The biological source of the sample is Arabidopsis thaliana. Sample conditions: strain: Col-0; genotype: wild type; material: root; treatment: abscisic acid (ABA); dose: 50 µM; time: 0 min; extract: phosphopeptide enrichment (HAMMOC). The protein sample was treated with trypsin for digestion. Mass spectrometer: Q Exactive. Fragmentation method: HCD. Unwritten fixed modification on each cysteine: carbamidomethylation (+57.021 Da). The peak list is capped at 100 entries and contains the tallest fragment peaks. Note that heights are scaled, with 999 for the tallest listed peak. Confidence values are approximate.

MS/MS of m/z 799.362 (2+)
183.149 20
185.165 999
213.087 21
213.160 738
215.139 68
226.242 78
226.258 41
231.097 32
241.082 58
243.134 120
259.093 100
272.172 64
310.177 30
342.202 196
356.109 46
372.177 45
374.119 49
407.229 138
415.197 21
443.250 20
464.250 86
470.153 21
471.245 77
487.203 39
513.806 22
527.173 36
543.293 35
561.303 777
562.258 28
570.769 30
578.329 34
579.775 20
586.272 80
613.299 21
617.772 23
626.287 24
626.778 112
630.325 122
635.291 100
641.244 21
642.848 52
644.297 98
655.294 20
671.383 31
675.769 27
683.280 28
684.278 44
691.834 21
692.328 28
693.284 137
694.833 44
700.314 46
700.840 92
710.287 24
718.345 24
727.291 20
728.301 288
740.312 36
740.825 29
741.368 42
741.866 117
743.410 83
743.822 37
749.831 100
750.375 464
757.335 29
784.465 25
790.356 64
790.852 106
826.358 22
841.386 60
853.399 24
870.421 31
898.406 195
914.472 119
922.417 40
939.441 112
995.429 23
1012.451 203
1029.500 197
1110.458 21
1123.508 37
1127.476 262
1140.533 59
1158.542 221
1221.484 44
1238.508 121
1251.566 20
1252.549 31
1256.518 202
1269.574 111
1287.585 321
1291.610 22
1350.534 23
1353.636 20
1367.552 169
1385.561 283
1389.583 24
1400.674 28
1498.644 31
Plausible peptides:
1) VLEEDNGLS[+79.9663]PGPYK [99%]
Modifications: phosphorylation on S9
Formula: C67H105N16O27P
Calculated mass: 1596.7073 Da
Matched intensity: 83%
Cleavages seen: 12 of 13
Protein: PAN domain-containing protein At5g03700 (At5g03700, Q9LZR8)
Position in protein: 454-467
Species: Arabidopsis thaliana
Identified fragments: a2 (185.165) | y5 (561.303) | b2 (213.160) | prec-H3PO4++ (750.375) | y12-H3PO4 (1287.585) | y6 (728.301) | y12 (1385.561) | y10 (1127.476) | y11-H3PO4 (1158.542) | y9 (1012.451) | y11 (1256.518) | y10-H3PO4 (1029.500) | b3 (342.202) | y8 (898.406) | y12-H2O (1367.552) | y3 (407.229) | y12++ (693.284) | y6-H3PO4 (630.325) | y11-H2O (1238.508) | int. LE (243.134) | y9-H3PO4 (914.472) | b9-H3PO4 (939.441) | prec-NH3++ (790.852) | int. EE (259.093) | y13++ (749.831) | y12-H3PO4++ (644.297) | y13-H3PO4++ (700.840) | y4 (464.250) | y7-H3PO4 (743.410) | b5 (586.272) | b4 (471.245) | int. LE-CO (215.139) | prec-H2O++ (790.356) | y7 (841.386) | int. EE-H2O (241.082) | int. EED (374.119) | b6 (700.314) | int. EED-H2O (356.109) | int. LEE (372.177) | y12-H2O++ (684.278) | int. LEED (487.203) | b7-NH3 (740.312) | int. EE-CO (231.097) | y13 (1498.644) | b8 (870.421) | y2 (310.177) | y13-H2O++ (740.825) | b7 (757.335) | y13-H3PO4 (1400.674) | y6-H2O (710.287) | b8-NH3 (853.399) | y9-NH3 (995.429) | y10-NH3 (1110.458) | int. PGPY (415.197) | y11-H3PO4++ (579.775) | b13-H3PO4 (1353.636) | a4 (443.250)